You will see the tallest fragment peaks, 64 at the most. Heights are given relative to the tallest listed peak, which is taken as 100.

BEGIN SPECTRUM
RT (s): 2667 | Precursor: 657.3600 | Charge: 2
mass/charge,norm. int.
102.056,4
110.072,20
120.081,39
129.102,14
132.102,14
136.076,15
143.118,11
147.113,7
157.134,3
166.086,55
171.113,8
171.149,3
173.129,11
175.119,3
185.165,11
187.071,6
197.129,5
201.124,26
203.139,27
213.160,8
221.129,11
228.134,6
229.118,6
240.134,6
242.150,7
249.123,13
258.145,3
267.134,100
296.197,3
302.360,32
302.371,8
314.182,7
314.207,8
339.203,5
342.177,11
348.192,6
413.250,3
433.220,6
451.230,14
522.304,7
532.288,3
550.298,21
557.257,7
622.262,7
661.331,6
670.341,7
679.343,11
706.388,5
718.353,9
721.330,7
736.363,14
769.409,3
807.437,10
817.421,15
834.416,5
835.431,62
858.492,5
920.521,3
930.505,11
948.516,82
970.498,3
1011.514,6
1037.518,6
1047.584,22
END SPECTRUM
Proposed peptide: ELAHVEGVLVTF [firm, 99%]
Modifications: none; Mass error: +2.1 ppm; Bonds covered: 8 of 11; Residues whose order the peaks leave open: E1-H4
Assigned peaks:
| m/z | ion |
|---|---|
| 102.06 | a1 |
| 110.07 | imm H |
| 120.08 | imm F |
| 166.09 | y1 |
| 173.13 | internal VT-28 |
| 185.17 | internal VL-28 |
| 187.07 | internal EG |
| 201.12 | internal VT |
| 213.16 | internal VL |
| 229.12 | internal VE |
| 249.12 | y2-18 |
| 267.13 | y2 |
| 296.20 | internal LVT-18 |
| 314.21 | internal LVT |
| 348.19 | y3-18 |
| 433.22 | b4-18 |
| 451.23 | b4 |
| 522.30 | a5 |
| 532.29 | b5-18 |
| 550.30 | b5 |
| 661.33 | b6-18 |
| 679.34 | b6 |
| 718.35 | b7-18 |
| 736.36 | b7 |
| 807.44 | a8 |
| 817.42 | b8-18 |
| 835.43 | b8 |
| 920.52 | a9 |
| 930.51 | b9-18 |
| 948.52 | b9 |
| 1047.58 | b10 |

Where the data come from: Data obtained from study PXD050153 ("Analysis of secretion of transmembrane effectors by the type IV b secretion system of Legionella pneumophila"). Sample organism: Legionella pneumophila. Proteins were cut into peptides with trypsin. Instrument: Q Exactive, HCD.